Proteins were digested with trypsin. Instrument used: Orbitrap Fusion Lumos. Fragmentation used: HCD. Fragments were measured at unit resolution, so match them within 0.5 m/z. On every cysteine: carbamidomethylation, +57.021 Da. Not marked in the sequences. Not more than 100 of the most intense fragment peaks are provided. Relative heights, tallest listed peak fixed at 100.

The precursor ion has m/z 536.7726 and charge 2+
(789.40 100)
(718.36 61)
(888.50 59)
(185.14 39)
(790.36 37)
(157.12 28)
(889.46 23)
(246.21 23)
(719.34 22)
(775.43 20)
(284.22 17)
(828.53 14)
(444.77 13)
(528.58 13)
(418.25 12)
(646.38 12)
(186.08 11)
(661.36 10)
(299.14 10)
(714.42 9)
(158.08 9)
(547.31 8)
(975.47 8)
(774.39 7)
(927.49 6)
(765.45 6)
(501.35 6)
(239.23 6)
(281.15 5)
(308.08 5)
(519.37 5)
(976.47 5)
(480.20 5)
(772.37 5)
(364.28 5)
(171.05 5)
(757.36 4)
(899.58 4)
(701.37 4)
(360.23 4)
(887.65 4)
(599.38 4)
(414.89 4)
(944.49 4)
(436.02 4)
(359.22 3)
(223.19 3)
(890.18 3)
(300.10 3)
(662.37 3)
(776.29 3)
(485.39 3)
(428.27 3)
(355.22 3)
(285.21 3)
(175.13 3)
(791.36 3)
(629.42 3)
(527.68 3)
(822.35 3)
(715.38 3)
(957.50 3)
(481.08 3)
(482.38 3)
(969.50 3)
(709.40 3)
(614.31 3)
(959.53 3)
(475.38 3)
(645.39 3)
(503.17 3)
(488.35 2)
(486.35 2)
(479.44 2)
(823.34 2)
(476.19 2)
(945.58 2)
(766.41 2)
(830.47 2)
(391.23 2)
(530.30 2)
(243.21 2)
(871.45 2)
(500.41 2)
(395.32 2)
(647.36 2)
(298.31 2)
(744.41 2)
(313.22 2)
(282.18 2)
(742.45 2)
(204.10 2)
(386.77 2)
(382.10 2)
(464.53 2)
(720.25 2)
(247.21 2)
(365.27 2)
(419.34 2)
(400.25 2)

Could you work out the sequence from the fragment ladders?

For the precursor at m/z 536.7726 in charge state 2+, the neutral mass is 1071.531 Da.

From the C-terminus, the y series, with water plus one proton (19.018) as its origin:
y1 175.13: +156.11 = R
y2 246.21: +71.08 = A
y4 418.25: +172.04 = possibly A + T, or D + G (order not shown)
y5 547.31: +129.06 = E
y6 661.36: +114.05 = N
y7 718.36: +57.00 = G
y8 789.40: +71.04 = A
y9 888.50: +99.10 = V
What remains between the final y ion and the whole peptide (MH+)? 184.04 = possibly A + L/I, or P + S (order not shown)

b series, reading in from the N-terminus, initial value a proton (1.007):
b2 185.14: +184.13 = possibly A + L/I, or P + S (order not shown)
b3 284.22: +99.08 = V
b4 355.22: +71.00 = A

The steps fix <184.13>VAGNE<172.04>AR, where a mass stands for residues that they leave open.

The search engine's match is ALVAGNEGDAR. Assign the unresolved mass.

184.13: AL, 184.121 by calculation
172.04: GD, 172.048 by calculation
The whole peptide comes to 1071.531 Da, against 1071.531 measured.

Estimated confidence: 0.99
Peak assignments: y1-H2O+ or a2+ (157.12), y1+ (175.13), b2+ (185.14), y2+ (246.21), b3+ (284.22), b4+ (355.22), y4-H2O+ (400.25), y4+ (418.25), y4+ M+1 (419.34), y9++ (444.77), prec-NH3++ (528.58), y5-NH3+ (530.30), y5+ (547.31), y6+ (661.36), y6+ M+1 (662.37), y7-NH3+ (701.37), y7+ (718.36), y7+ M+1 (719.34), y8-NH3+ (772.37), y8+ (789.40), y8+ M+1 (790.36), y9-NH3+ (871.45), y9+ (888.50), y9+ M+1 (889.46)